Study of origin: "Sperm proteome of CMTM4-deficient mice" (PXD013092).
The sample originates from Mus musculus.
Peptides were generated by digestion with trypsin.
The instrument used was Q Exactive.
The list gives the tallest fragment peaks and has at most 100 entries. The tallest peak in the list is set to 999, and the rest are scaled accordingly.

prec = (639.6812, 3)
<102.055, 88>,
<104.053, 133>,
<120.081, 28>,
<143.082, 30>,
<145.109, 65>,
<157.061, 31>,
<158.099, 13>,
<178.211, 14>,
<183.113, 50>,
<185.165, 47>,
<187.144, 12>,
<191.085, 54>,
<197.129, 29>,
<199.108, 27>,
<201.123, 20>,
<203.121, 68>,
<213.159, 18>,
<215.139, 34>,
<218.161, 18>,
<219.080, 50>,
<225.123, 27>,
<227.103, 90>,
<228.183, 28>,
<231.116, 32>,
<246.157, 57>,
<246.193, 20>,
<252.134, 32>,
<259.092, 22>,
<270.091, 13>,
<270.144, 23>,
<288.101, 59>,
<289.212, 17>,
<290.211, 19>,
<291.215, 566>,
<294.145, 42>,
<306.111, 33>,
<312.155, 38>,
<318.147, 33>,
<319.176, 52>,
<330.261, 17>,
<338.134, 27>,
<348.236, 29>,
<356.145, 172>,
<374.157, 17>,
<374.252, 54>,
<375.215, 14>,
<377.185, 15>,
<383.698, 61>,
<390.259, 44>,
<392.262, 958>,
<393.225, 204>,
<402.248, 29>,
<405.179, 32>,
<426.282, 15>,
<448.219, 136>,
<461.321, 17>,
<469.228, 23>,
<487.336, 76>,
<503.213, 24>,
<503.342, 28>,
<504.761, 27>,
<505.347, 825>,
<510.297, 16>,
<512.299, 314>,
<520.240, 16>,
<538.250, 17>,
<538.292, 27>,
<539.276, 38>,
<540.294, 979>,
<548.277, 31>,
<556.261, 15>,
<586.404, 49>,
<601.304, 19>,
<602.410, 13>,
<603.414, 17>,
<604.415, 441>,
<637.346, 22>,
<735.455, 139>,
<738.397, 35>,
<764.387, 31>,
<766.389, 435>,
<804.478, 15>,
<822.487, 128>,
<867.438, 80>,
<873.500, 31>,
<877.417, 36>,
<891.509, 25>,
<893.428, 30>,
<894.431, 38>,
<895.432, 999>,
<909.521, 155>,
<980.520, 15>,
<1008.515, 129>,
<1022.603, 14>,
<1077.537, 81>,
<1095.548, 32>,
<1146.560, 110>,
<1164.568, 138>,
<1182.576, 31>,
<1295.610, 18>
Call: [+144.1021]-TFFPEEISSMVLTK[+144.1021]
Conf.: almost certain, 99%
Close rivals: none close
Modified residues: an iTRAQ 4-plex tag on the N-terminus and an iTRAQ 4-plex tag on K14; Molecular formula: C83[13C]6H141N17[15N]2O25S; Cleavages seen: 13 of 13; Measured neutral mass: 1916.022 Da; Order not shown by the fragments: none
Ions assigned:
102.055,imm. E
104.053,imm. M
120.081,imm. F
145.109,whole tag
183.113,int IS-H2O
185.165,int VL-CO
187.144,int LT-CO
191.085,int SM-CO
197.129,int LT-H2O
199.108,int PE-CO
201.123,int IS
203.121,int MV-CO
213.159,int VL
215.139,int LT
218.161,a1
219.080,int SM
227.103,int PE
231.116,int MV
246.157,b1
259.092,int EE
288.101,int SSM-H2O
291.215,y1
306.111,int SSM
318.147,int SMV
338.134,int PEE-H2O
356.145,int PEE
374.252,y2-H2O
375.215,b2-H2O
392.262,y2
393.225,b2
405.179,int SSMV
469.228,int PEEI
487.336,y3-H2O
503.213,int FPEE
505.347,y3
512.299,a3
540.294,b3
556.261,int PEEIS
586.404,y4-H2O
604.415,y4
637.346,b4
735.455,y5
738.397,a5
766.389,b5
804.478,y6-H2O
822.487,y6
867.438,a6
877.417,b6-H2O
891.509,y7-H2O
895.432,b6
909.521,y7
980.520,a7
1008.515,b7
1022.603,y8
1077.537,b8-H2O
1095.548,b8
1164.568,b9-H2O
1182.576,b9
1295.610,b10-H2O